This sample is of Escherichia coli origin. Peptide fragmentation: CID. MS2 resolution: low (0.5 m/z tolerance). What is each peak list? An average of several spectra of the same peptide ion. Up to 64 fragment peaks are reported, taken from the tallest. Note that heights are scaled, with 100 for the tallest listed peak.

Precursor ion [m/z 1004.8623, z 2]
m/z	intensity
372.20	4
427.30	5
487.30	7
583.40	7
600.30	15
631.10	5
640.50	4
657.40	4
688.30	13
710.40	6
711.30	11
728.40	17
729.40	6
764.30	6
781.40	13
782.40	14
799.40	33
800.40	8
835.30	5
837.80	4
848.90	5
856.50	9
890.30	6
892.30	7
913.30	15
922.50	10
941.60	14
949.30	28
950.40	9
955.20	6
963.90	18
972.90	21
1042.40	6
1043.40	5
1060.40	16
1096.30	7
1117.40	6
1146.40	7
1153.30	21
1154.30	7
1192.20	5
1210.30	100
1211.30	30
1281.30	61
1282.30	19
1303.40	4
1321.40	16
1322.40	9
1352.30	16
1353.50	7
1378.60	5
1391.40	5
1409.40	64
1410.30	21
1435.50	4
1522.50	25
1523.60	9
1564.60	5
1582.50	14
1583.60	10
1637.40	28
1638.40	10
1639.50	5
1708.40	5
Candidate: NDAADLGAAGGM(ox)GGM(ox)GGM(ox)GGM(ox)M(ox), 99%
Share of listed intensity explained: 87%
Bonds covered: 16 of 21
Marked peaks:
- 372.20: b4
- 427.30: y4
- 487.30: b5
- 600.30: b6
- 631.10: y6
- 657.40: b7
- 688.30: y7
- 710.40: b8-H2O
- 711.30: b8-NH3
- 728.40: b8
- 729.40: b8 13C
- 781.40: b9-H2O
- 782.40: b9-NH3
- 799.40: b9
- 800.40: b9 13C
- 835.30: y8
- 856.50: b10
- 892.30: y9
- 913.30: b11
- 949.30: y10
- 950.40: y10 13C
- 1042.40: b12-H2O
- 1060.40: b12
- 1096.30: y11
- 1117.40: b13
- 1146.40: a14
- 1153.30: y12
- 1154.30: y12 13C
- 1210.30: y13
- 1211.30: y13 13C
- 1281.30: y14
- 1282.30: y14 13C
- 1303.40: b15-H2O
- 1321.40: b15
- 1322.40: b15 13C
- 1352.30: y15
- 1353.50: y15 13C
- 1378.60: b16
- 1391.40: y16-H2O
- 1409.40: y16
- 1410.30: y16 13C
- 1435.50: b17
- 1522.50: y17
- 1523.60: y17 13C
- 1564.60: b18-H2O
- 1582.50: b18
- 1583.60: b18 13C
- 1637.40: y18
- 1638.40: y18 13C
- 1708.40: y19